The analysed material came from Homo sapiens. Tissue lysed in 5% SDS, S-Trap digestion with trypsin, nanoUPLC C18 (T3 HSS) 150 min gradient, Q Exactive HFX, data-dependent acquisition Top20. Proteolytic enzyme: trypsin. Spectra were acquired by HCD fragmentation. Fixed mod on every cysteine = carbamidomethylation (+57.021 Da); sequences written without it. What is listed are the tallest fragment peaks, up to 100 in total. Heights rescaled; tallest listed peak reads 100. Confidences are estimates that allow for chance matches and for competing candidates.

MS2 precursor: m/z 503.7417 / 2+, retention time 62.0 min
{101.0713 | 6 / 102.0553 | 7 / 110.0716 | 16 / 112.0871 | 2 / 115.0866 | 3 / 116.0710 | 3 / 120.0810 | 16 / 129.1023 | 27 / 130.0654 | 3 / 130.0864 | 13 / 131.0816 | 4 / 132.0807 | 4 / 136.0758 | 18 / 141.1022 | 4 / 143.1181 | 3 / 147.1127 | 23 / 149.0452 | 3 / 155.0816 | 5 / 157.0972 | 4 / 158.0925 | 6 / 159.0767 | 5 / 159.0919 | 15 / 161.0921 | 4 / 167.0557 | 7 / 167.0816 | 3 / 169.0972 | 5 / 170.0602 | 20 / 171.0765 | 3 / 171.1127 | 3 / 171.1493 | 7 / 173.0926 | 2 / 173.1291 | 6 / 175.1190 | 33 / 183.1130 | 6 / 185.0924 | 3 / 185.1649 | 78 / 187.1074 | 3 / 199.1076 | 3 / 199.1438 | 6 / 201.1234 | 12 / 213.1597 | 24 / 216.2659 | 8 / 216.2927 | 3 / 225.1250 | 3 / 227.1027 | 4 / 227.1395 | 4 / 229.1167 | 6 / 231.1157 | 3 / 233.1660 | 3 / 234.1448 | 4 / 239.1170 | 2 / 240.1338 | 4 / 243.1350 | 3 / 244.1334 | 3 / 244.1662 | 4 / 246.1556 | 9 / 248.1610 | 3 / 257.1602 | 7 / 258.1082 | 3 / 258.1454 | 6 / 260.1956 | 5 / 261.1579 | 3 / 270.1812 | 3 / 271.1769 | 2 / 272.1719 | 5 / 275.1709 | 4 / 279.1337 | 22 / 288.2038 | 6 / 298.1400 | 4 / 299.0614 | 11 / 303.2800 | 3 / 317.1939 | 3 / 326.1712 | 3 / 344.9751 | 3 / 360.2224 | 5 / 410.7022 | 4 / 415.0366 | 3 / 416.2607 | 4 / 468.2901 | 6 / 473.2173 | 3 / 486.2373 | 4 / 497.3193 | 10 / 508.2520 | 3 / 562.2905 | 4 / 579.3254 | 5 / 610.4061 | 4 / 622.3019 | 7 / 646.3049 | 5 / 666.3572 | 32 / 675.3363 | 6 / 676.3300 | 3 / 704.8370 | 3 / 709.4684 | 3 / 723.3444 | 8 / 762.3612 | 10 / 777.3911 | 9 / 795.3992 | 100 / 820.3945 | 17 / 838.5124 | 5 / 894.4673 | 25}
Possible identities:
* WPTNTTMR	probable, 90%
Mods: none
Calculated mass: 1005.4702 Da
Precursor mass error: -1.3 ppm
Matched intensity: 11%
Source protein: Ras GTPase-activating protein 1 (RASA1, P20936)
Observed mass: 1005.469 Da
Residues the ladder does not order: T5-M7
Ions assigned: imm. R-NH3 (112.09), y1-NH3 (158.09), imm. W (159.09), y1 (175.12), y7++ (410.70), y4 (508.25), y5 (622.30), y6 (723.34), y7 (820.39)
Likely interfering peptide: IVESYQIR, charge 2, m/z 504.28; its peaks: b2 (213.16), y2 (288.20), y3 (416.26), y4 (579.33), y5 (666.36), y6 (795.40), y7 (894.47)